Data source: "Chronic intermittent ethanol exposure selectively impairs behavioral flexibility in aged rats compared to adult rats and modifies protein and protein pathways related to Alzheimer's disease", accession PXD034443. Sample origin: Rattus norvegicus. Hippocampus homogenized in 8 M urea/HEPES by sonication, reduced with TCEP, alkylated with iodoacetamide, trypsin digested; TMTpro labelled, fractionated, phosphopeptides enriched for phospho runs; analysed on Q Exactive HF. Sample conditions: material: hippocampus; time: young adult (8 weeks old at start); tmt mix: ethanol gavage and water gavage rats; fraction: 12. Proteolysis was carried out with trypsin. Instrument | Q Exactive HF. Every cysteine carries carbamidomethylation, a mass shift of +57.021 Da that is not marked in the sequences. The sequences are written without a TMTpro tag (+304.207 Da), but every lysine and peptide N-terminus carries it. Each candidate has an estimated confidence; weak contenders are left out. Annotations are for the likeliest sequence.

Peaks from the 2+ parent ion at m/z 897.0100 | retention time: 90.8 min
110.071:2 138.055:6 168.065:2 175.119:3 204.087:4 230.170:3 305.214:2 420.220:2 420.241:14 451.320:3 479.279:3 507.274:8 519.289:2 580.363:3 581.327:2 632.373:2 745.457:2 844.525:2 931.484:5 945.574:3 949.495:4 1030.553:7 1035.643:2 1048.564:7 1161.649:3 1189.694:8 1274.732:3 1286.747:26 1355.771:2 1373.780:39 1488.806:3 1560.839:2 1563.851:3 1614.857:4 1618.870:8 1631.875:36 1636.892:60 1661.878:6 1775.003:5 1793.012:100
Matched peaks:
- y1 +R, 175.119
- y4 +ASS, 420.220
- y5 +V, 519.289
- y6 +L, 632.373
- y7 +I, 745.457
- y8 +V, 844.525
- y9 +T, 945.574
- y11 +PF, 1189.694
- y12 +P, 1286.747
- b1 +D, 420.241
- b2 +S, 507.274
- b6, 949.495
- b7 +V, 1048.564
- b8 +I, 1161.649
- b9 +L, 1274.732
- b6-H2O, 931.484
- b7-H2O, 1030.553
- a2, 479.279
- precursor, 1793.012
- tag ion, 305.214
Call: DSPPFTVILVASSR (confidence 99%)
Modifications: only the fixed ones | Mass error: -0.1 ppm | Matched intensity: 51% | Backbone bonds with an ion: 10 of 13 | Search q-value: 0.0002 | Taxon: Rattus norvegicus | Neutral mass: 1792.005 Da | Residues whose order the peaks leave open: P4-F5, A11-S13